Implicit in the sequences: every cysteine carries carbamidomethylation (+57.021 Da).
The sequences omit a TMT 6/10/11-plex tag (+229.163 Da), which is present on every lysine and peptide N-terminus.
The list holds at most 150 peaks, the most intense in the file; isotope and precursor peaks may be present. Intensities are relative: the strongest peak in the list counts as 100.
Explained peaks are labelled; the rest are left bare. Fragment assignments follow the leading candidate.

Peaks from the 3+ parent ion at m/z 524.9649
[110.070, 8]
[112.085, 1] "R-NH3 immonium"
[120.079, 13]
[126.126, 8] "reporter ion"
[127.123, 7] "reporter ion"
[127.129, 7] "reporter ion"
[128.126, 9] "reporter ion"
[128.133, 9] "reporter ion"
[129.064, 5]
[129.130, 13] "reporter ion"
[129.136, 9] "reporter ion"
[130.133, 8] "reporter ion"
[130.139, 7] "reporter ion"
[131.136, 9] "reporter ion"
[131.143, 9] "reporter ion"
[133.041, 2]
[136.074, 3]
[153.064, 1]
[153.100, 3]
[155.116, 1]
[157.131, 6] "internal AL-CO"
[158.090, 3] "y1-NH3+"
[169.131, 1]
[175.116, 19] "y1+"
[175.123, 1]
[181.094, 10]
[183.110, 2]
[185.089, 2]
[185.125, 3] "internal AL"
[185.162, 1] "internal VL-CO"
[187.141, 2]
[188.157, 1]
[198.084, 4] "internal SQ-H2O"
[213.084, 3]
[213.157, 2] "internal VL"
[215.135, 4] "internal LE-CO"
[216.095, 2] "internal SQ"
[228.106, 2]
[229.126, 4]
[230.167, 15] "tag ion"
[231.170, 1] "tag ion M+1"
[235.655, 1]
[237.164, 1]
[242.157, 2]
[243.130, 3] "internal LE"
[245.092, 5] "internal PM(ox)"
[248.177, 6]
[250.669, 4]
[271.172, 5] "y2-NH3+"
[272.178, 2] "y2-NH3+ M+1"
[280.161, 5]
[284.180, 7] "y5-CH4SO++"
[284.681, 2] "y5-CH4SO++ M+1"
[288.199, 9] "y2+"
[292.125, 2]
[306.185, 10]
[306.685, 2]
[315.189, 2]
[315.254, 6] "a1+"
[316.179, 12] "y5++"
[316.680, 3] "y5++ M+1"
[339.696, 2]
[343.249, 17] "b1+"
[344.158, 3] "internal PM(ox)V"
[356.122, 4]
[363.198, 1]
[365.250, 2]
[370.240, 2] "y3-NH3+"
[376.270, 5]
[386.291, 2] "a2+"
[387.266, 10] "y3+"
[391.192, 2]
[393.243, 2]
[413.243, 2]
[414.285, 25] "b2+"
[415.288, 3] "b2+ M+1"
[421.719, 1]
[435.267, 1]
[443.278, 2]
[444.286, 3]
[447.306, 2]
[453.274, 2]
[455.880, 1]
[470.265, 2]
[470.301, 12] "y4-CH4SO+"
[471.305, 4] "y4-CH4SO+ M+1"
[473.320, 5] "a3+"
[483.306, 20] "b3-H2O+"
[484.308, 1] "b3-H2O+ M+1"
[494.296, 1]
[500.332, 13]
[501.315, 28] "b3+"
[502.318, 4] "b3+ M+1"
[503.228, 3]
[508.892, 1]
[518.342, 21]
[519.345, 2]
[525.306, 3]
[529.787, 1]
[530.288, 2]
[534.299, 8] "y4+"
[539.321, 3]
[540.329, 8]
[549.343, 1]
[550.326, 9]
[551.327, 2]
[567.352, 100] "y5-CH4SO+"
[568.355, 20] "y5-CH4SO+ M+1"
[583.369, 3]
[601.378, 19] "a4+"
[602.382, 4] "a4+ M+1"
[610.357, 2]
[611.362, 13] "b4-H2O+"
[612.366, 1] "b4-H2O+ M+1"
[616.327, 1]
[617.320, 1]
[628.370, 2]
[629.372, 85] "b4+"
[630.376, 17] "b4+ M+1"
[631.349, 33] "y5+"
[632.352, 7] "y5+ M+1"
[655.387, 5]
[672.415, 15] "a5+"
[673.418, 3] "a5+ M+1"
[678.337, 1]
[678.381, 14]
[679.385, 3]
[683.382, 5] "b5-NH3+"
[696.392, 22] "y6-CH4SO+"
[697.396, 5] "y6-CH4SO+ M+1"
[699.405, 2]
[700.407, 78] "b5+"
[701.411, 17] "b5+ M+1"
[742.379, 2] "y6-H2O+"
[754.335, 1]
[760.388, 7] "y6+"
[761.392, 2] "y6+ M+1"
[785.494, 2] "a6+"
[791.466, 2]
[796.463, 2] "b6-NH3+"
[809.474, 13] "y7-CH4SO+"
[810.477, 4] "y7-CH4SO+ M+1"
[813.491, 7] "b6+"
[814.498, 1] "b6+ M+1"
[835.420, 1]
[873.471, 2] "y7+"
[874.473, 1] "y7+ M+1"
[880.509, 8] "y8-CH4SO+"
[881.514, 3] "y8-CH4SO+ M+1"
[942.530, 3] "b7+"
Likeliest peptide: LASQALEPM(ox)VLR [high, 99%]
Formula: C66[13C]4H122N17[15N]O20S
Calculated mass: 1571.8908 Da
Mass error: -11.4 ppm
Intensity explained: 78%
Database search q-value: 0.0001
Protein match: WD repeat and FYVE domain-containing protein 3 (Wdfy3, Q6VNB8)
Location: 930-941
Taxon: Mus musculus
Residues the ladder does not order: none

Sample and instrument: The specimen is from Mus musculus. Recorded for this sample: run type: fraction series; material: striatum; mixed conditions: vehicle + L-dopa and sitagliptin + L-dopa; fraction: fraction 01. Protease for the digest: trypsin. Which instrument and fragmentation? Orbitrap Exploris 240 and HCD.